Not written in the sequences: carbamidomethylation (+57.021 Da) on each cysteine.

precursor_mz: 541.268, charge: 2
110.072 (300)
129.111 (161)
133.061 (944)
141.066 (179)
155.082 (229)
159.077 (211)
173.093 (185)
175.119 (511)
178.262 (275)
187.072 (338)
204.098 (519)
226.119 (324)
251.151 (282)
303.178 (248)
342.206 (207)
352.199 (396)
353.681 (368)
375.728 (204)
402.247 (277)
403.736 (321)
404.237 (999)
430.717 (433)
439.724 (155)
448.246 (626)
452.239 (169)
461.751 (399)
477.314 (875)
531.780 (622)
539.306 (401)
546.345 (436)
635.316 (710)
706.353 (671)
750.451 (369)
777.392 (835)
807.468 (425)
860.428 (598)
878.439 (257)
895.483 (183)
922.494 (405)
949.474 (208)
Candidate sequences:
- HLTPGEAATAN (prob. 0.99)
Mods: none; Elemental formula: C45H72N14O17; Bonds covered: 7 of 10; Protein match: 4-deoxy-L-threo-5-hexosulose-uronate ketol-isomerase (kduI, Q2K139); Position in protein: 149-159; Species: Rhizobium etli; Precursor neutral mass: 1080.521 Da; Peptide ends: one end was not made by the enzyme; Order not fixed by the main ion series: H1-L2, P4-E6
Peak annotations:
110.072 (300) <imm(H)>
129.111 (161) <?>
133.061 (944) <y1>
141.066 (179) <?>
155.082 (229) <internal-PG>
159.077 (211) <?>
173.093 (185) <internal-AT>
175.119 (511) <?>
178.262 (275) <?>
187.072 (338) <y2-NH3>
204.098 (519) <y2>
226.119 (324) <?>
251.151 (282) <b2>
303.178 (248) <?>
342.206 (207) <?>
352.199 (396) <b3>
353.681 (368) <b7++>
375.728 (204) <?>
402.247 (277) <?>
403.736 (321) <?>
404.237 (999) <?>
430.717 (433) <b9-H2O++>
439.724 (155) <b9++>
448.246 (626) <?>
452.239 (169) <?>
461.751 (399) <?>
477.314 (875) <?>
531.780 (622) <?>
539.306 (401) <?>
546.345 (436) <?>
635.316 (710) <b6>
706.353 (671) <b7>
750.451 (369) <?>
777.392 (835) <b8>
807.468 (425) <?>
860.428 (598) <b9-H2O>
878.439 (257) <b9>
895.483 (183) <?>
922.494 (405) <?>
949.474 (208) <b10>

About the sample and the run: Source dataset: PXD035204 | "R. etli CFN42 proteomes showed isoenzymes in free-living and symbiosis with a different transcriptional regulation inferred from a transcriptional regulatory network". Derived from Rhizobium etli CFN 42. Conditions of this sample: strain: CFN42; material: free-living cells; setting: free-living culture; time: 6 h growth; medium: minimal medium with ammonium chloride and succinate. Digest: trypsin. The instrument was LTQ, and the fragmentation method was HCD.